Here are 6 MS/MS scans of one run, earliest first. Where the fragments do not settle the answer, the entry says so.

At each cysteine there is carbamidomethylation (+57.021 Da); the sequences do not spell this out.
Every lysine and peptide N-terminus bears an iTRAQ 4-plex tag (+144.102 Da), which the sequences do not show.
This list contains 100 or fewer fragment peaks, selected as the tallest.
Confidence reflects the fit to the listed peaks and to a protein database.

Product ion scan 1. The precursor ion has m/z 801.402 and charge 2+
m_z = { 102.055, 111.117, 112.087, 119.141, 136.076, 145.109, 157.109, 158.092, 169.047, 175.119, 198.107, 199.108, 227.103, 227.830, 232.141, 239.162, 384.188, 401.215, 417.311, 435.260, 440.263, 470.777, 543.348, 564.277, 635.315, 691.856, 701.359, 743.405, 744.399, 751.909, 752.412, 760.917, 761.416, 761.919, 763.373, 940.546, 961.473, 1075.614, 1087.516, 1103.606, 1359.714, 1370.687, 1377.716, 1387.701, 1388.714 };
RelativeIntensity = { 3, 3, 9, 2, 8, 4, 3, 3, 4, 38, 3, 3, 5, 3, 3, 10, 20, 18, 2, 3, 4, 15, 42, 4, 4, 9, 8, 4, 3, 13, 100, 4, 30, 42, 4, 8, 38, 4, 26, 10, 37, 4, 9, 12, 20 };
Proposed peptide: KGS[Phospho]PTQAYPER (0.99)
Peaks accounted for: 102.055 (E immonium), 112.087 (R-NH3 immonium), 136.076 (Y immonium), 145.109 (cleaved tag), 157.109 (y1-H2O), 158.092 (y1-NH3), 175.119 (y1), 199.108 (PT internal), 227.103 (PE internal), 384.188 (y3-NH3), 401.215 (y3), 417.311 (b1), 435.260 (b6-H3PO4 2+), 470.777 (b7-H3PO4 2+), 543.348 (b3-H3PO4), 564.277 (y4), 635.315 (y5), 752.412 (p-H3PO4 2+), 763.373 (y6), 940.546 (b7-H3PO4), 961.473 (y8), 1087.516 (y10-H3PO4), 1103.606 (b8-H3PO4)

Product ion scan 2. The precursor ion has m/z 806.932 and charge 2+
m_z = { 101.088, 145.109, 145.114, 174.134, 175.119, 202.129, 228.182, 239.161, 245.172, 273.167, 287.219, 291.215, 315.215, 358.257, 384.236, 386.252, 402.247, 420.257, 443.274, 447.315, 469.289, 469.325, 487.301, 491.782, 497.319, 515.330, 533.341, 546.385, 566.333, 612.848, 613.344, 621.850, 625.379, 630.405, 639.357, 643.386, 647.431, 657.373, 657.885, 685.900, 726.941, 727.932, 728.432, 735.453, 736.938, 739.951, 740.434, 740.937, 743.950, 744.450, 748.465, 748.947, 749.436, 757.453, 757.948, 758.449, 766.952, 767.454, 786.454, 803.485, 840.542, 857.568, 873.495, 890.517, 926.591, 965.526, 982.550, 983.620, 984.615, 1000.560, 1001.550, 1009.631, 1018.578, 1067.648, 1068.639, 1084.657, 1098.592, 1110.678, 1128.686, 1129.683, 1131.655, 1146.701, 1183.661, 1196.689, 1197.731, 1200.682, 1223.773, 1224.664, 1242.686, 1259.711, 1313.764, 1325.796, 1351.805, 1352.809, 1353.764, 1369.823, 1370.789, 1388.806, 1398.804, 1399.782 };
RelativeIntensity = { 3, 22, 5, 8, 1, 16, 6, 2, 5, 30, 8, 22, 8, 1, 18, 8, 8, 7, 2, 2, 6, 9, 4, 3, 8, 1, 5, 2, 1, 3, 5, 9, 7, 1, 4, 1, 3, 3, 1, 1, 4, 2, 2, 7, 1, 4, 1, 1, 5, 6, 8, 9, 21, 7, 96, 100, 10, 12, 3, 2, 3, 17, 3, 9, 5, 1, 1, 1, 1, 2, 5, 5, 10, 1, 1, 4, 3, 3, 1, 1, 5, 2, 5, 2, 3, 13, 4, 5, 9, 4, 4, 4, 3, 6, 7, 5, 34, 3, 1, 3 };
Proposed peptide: GLS[Phospho]LQSNRIEK (0.90)
Peaks accounted for: 145.109 (cleaved tag), 174.134 (a1), 202.129 (b1), 287.219 (a2), 291.215 (y1), 315.215 (b2), 384.236 (b3-H3PO4), 402.247 (y5 2+), 420.257 (y2), 491.782 (b8-H3PO4 2+), 497.319 (b4-H3PO4), 515.330 (y3-H2O), 533.341 (y3), 566.333 (y8 2+), 612.848 (b10-H3PO4 2+), 625.379 (b5-H3PO4), 757.948 (p-H3PO4 2+), 758.449 (p-H3PO4 2+ iso1), 786.454 (y5-NH3), 803.485 (y5), 873.495 (y6-NH3), 890.517 (y6), 982.550 (b8-H3PO4), 1000.560 (y7-H2O), 1001.550 (y7-NH3), 1018.578 (y7), 1131.655 (y8), 1200.682 (y9-H3PO4), 1313.764 (y10-H3PO4)

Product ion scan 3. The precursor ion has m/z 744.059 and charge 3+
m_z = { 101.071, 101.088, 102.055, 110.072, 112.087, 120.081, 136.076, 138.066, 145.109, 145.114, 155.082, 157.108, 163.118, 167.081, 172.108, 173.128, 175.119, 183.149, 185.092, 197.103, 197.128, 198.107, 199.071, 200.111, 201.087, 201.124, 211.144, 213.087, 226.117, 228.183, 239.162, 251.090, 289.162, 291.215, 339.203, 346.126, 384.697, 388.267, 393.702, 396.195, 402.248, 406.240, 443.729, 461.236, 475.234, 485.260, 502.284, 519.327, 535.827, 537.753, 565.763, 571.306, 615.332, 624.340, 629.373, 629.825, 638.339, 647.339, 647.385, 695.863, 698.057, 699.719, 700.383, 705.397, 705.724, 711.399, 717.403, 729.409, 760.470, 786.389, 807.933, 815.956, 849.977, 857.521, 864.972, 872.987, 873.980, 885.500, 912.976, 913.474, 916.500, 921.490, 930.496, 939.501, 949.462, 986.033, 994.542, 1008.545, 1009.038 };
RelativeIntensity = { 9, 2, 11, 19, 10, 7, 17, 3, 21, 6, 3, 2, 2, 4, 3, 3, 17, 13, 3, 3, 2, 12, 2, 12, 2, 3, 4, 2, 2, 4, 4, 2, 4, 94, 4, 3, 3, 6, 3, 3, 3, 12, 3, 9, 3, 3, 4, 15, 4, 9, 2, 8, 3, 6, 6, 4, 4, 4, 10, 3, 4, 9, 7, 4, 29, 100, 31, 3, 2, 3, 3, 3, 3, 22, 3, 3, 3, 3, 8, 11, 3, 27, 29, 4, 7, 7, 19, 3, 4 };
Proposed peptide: RSNS[Phospho]QSYIGRPIQLDK (0.60) or RSNSQS[Phospho]YIGRPIQLDK (0.35)
Peaks accounted for, taking the likeliest candidate: 101.071 (Q immonium), 112.087 (R-NH3 immonium), 136.076 (Y immonium), 145.109 (cleaved tag), 183.149 (PI-CO internal), 211.144 (PI internal), 291.215 (y1), 339.203 (PIQ internal), 393.702 (b6-H3PO4 2+), 406.240 (y2), 475.234 (b7-H3PO4 2+), 485.260 (b3-NH3), 502.284 (b3), 519.327 (y3), 535.827 (y8 2+), 571.306 (b4-H3PO4), 629.373 (y4-H2O), 638.339 (b10-H3PO4 2+), 647.385 (y4), 711.399 (p-H3PO4 3+), 760.470 (y5), 786.389 (b6-H3PO4), 815.956 (y13-H3PO4 2+), 857.521 (y6), 872.987 (y14-H3PO4 2+), 912.976 (b14 2+), 913.474 (b14 2+ iso1), 916.500 (y15-H3PO4 2+), 921.490 (b15-H3PO4 2+), 949.462 (b7-H3PO4)

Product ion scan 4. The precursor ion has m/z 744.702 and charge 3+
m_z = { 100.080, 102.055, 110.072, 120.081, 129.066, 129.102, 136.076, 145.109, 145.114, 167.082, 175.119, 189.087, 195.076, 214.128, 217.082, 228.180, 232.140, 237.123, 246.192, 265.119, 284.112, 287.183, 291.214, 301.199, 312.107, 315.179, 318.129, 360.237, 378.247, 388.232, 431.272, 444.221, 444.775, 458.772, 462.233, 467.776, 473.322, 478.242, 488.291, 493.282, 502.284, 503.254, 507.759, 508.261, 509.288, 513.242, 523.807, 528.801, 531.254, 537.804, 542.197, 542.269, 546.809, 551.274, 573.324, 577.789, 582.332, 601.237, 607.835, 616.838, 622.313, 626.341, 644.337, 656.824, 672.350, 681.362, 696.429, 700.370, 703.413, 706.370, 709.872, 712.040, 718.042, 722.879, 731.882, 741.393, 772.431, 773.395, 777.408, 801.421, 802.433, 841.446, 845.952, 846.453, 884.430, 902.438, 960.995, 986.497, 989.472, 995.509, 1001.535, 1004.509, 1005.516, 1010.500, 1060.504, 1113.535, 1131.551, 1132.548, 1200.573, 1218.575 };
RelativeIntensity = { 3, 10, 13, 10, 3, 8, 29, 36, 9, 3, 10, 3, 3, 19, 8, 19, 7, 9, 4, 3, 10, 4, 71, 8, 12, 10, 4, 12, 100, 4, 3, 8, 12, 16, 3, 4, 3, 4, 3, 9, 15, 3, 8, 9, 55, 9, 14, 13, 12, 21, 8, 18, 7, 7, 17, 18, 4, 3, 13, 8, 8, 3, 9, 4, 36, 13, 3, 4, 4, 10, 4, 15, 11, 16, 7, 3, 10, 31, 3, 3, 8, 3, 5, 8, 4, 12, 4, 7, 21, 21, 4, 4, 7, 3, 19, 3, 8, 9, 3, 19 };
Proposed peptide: S[Phospho]TESIKSAASETYMSK (0.95)
Peaks accounted for: 102.055 (E immonium), 136.076 (Y immonium), 145.109 (cleaved tag), 189.087 (ES-CO internal), 217.082 (ES internal), 237.123 (TY-CO internal), 265.119 (TY internal), 284.112 (a1), 291.214 (y1), 312.107 (b1), 315.179 (b2-H3PO4), 318.129 (TES internal), 360.237 (y2-H2O), 378.247 (y2), 431.272 (KSA internal), 444.221 (b3-H3PO4), 458.772 (b6-H3PO4 2+), 473.322 (SIK internal), 502.284 (b7-H3PO4 2+), 507.759 (b6 2+), 508.261 (b6 2+ iso1), 509.288 (y3), 531.254 (b4-H3PO4), 537.804 (b8-H3PO4 2+), 542.197 (b3), 542.269 (b7-H2O 2+), 551.274 (b7 2+), 573.324 (b9-H3PO4 2+), 577.789 (b8-H2O 2+), 616.838 (b10-H3PO4 2+), 622.313 (b9 2+), 644.337 (b5-H3PO4), 656.824 (b10-H2O 2+), 672.350 (y4), 681.362 (b11-H3PO4 2+), 712.040 (p-H3PO4 3+), 731.882 (b12-H3PO4 2+), 773.395 (y5), 802.433 (y12 2+), 845.952 (y13 2+), 846.453 (y13 2+ iso1), 884.430 (y6-H2O), 902.438 (y6), 960.995 (y15 2+), 989.472 (y7), 1060.504 (y8), 1113.535 (y9-H2O), 1131.551 (y9), 1132.548 (y9 iso1), 1200.573 (y10-H2O), 1218.575 (y10)

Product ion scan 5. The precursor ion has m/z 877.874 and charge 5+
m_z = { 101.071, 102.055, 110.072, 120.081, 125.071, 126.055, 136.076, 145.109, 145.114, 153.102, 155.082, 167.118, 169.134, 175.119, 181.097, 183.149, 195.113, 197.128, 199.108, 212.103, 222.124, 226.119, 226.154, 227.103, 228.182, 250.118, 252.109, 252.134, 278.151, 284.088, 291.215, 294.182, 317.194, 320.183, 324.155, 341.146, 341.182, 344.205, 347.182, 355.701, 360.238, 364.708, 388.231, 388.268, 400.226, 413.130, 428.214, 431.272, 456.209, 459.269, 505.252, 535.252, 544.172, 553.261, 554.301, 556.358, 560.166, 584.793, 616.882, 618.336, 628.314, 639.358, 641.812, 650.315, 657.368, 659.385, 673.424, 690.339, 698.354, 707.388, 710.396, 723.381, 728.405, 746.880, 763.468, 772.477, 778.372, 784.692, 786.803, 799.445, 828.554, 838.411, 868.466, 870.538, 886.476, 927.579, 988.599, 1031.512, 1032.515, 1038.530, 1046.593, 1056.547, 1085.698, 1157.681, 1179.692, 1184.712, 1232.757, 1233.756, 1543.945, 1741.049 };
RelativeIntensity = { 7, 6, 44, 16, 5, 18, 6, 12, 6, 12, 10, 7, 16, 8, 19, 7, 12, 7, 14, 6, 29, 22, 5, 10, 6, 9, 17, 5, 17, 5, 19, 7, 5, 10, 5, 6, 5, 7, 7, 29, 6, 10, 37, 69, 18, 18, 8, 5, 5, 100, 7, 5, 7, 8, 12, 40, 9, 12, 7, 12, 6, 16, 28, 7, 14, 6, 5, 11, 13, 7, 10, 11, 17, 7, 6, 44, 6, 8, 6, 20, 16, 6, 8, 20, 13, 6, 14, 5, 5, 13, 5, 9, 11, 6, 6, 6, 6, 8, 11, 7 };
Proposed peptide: ATAAPTAASST[Phospho]PPPEGATPQPGVHNLPVPTLFGTVKPAPK (0.60) or ATAAPTAASSTPPPEGAT[Phospho]PQPGVHNLPVPTLFGTVKPAPK (0.20) or ATAAPTAASS[Phospho]TPPPEGATPQPGVHNLPVPTLFGTVKPAPK (0.10)
Peaks accounted for, taking the likeliest candidate: 101.071 (Q immonium), 102.055 (E immonium), 110.072 (H immonium), 120.081 (F immonium), 145.109 (cleaved tag), 155.082 (PG internal), 167.118 (PP-CO internal), 169.134 (PV-CO internal), 181.097 (PT-H2O internal), 195.113 (PP internal), 197.128 (PV internal), 199.108 (PT internal), 226.119 (PQ internal), 227.103 (PE internal), 252.109 (HN internal), 291.215 (y1), 294.182 (PVP internal), 317.194 (b2), 324.155 (PPE internal), 341.182 (TAAP internal), 360.238 (a3), 388.231 (b3), 388.268 (y2), 428.214 (PTAAS internal), 431.272 (a4), 456.209 (PEGAT internal), 459.269 (b4), 505.252 (PGVHN internal), 553.261 (PPEGAT internal), 556.358 (y4), 616.882 (y9 2+), 618.336 (PGVHNL internal), 639.358 (b6-H2O), 657.368 (b6), 673.424 (y10 2+), 710.396 (b7-H2O), 728.405 (b7), 763.468 (y12-H2O 2+), 772.477 (y12 2+), 799.445 (b8), 828.554 (y5), 868.466 (b9-H2O), 870.538 (y14 2+), 886.476 (b9), 1056.547 (b11-H3PO4), 1085.698 (y8), 1232.757 (y9), 1233.756 (y9 iso1), 1543.945 (y12)

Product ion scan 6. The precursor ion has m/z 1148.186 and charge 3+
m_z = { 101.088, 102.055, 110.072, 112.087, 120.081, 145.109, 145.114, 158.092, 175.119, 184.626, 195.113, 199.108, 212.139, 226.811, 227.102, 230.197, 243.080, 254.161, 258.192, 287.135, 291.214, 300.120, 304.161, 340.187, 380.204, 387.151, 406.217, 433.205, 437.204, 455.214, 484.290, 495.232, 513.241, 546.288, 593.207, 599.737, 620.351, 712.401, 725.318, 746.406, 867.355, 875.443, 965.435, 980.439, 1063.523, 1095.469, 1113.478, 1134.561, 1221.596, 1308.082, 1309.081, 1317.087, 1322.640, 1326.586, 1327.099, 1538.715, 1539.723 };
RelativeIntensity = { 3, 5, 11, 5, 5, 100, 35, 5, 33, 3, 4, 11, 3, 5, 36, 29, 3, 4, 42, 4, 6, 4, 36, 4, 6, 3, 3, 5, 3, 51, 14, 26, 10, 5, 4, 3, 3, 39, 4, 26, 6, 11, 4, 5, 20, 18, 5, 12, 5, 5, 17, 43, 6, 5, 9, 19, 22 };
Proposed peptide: LPELDPRGS[Phospho]DEENLDSETSASTESLLEER (0.90) or LPELDPRGSDEENLDS[Phospho]ETSASTESLLEER (0.05)
Peaks accounted for, taking the likeliest candidate: 102.055 (E immonium), 112.087 (R-NH3 immonium), 145.109 (cleaved tag), 158.092 (y1-NH3), 175.119 (y1), 199.108 (PE-CO internal), 227.102 (PE internal), 230.197 (a1), 254.161 (PR internal), 258.192 (b1), 287.135 (y2-NH3), 304.161 (y2), 340.187 (PEL internal), 433.205 (y3), 455.214 (PELD internal), 484.290 (b3), 546.288 (y4), 593.207 (PRGS[Phospho]D internal), 712.401 (b5), 746.406 (y6), 875.443 (y7), 1063.523 (y9), 1134.561 (y10), 1221.596 (y11), 1317.087 (y24-H3PO4 2+), 1322.640 (y12), 1538.715 (y14), 1539.723 (y14 iso1)

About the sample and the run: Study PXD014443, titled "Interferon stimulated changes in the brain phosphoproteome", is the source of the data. Sample source (organism): Mus musculus. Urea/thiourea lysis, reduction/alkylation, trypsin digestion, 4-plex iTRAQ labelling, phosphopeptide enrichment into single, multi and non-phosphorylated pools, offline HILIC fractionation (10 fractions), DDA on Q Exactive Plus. Experimental condition: material: primary astrocytes; extract: singly phosphorylated peptides; fraction: 2. Enzyme: trypsin.